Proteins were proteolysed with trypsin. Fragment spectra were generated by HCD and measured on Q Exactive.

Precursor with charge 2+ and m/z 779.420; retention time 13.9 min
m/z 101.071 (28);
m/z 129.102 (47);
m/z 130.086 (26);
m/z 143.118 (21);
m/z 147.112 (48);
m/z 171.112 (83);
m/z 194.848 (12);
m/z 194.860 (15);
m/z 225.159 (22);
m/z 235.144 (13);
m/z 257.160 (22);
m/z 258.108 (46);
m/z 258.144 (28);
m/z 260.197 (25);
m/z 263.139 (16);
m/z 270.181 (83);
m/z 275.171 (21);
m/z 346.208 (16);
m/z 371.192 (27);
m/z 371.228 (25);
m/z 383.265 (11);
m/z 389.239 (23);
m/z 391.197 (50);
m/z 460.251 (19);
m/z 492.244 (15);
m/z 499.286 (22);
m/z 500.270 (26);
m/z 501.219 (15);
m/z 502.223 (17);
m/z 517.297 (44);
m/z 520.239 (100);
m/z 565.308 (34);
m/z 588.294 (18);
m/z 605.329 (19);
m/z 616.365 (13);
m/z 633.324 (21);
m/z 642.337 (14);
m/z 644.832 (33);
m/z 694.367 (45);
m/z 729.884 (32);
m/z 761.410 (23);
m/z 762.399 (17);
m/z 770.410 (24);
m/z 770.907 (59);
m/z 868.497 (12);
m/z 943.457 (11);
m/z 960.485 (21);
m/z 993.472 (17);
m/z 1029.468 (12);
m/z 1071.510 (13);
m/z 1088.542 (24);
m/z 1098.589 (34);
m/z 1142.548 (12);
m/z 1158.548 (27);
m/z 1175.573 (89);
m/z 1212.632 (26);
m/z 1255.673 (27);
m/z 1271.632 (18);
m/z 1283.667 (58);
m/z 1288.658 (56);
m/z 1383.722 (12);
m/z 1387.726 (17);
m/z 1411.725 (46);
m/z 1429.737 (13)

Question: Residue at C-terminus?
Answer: Lysine [K].

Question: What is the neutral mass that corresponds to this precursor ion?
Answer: Applying (m/z − 1.00728) × 2 yields 1556.825 Da.

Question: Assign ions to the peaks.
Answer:
y1+: 147.112
y2+: 275.171
y3+: 346.208
y4+: 460.251
y8+: 960.485
y9+: 1088.542
y10+: 1175.573
y10++: 588.294
y11+: 1288.658
y11++: 644.832
y12+: 1387.726
y12++: 694.367
y13++: 729.884
b2+: 171.112
b3+: 270.181
b4+: 383.265
b8+: 868.497
b10+: 1098.589
b11+: 1212.632
b12+: 1283.667
b12++: 642.337
b13+: 1411.725
y1-H2O+: 129.102
y1-NH3+: 130.086
y2-H2O+: 257.160
y2-NH3+: 258.144
y8-NH3+: 943.457
y9-NH3+: 1071.510
y10-NH3+: 1158.548
y11-NH3+: 1271.632
a2+: 143.118
a12+: 1255.673
precursor-H2O++: 770.410
precursor-NH3++: 770.907
internal AVLS: 371.228
immonium Q: 101.071

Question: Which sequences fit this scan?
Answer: VAVLSQNRTENAQK [very high]

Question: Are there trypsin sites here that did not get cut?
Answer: Missed sites: 1, after R8.

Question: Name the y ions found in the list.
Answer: y1, y2, y3, y4, y8, y9, y10, y11, y12 and y13.